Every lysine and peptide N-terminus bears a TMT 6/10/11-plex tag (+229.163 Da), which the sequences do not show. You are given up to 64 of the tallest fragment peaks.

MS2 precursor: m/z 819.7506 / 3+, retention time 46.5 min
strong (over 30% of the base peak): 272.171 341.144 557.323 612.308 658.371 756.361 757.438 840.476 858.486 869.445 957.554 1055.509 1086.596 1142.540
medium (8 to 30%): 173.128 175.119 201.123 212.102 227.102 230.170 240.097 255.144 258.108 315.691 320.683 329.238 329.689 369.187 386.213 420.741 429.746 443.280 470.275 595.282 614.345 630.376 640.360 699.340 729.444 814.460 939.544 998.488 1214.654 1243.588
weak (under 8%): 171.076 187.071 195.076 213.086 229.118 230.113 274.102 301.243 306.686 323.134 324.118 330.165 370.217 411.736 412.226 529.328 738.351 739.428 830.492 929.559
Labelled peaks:
m/z 173.128: internal TV-CO
m/z 175.119: y(1)
m/z 187.071: internal GE
m/z 201.123: internal TV
m/z 212.102: internal NP
m/z 227.102: internal PE
m/z 229.118: internal VE
m/z 230.113: internal QT
m/z 230.170: tag ion
m/z 240.097: internal EQ-H2O
m/z 255.144: y(2)-NH3
m/z 258.108: internal EQ
m/z 272.171: y(2)
m/z 274.102: internal SGE
m/z 301.243: a(1)
m/z 323.134: internal PEN-H2O
m/z 329.238: b(1)
m/z 330.165: internal TVE
m/z 341.144: internal PEN
m/z 369.187: y(3)-NH3
m/z 386.213: y(3)
m/z 443.280: b(2)
m/z 529.328: a(3)
m/z 557.323: b(3)
m/z 595.282: y(5)-NH3
m/z 612.308: y(5)
m/z 630.376: a(4)
m/z 640.360: b(4)-H2O
m/z 658.371: b(4)
m/z 699.340: y(6)
m/z 729.444: a(5)
m/z 738.351: y(7)-H2O
m/z 739.428: b(5)-H2O
m/z 756.361: y(7)
m/z 757.438: b(5)
m/z 830.492: a(6)
m/z 840.476: b(6)-H2O
m/z 858.486: b(6)
m/z 869.445: y(8)
m/z 929.559: a(7)
m/z 939.544: b(7)-H2O
m/z 957.554: b(7)
m/z 998.488: y(9)
m/z 1055.509: y(10)
m/z 1086.596: b(8)
m/z 1142.540: y(11)
m/z 1214.654: b(9)
m/z 1243.588: y(12)
Candidate sequences: {"VNNTVTVEQTSGELGSPENPR": "high"}
Molecular formula: C99[13C]4H170N29[15N]O39; Monoisotopic mass: 2456.2346 Da; Precursor mass error: -1.9 ppm; Explained intensity: 88%; Cleavages seen: 19 of 20; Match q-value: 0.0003; Species: Drosophila melanogaster; Precursor neutral mass: 2456.230 Da; Order not shown by the fragments: P17-E18

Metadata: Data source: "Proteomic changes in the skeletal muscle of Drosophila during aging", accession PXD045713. The sample analysed here came from Drosophila melanogaster. The sample: run type: fraction series; strain: w1118; material: thorax (skeletal muscle), male; mixed conditions: age 1 week and 8 weeks; fraction: 4. The proteins had been digested by trypsin. Instrument: Orbitrap Fusion, HCD.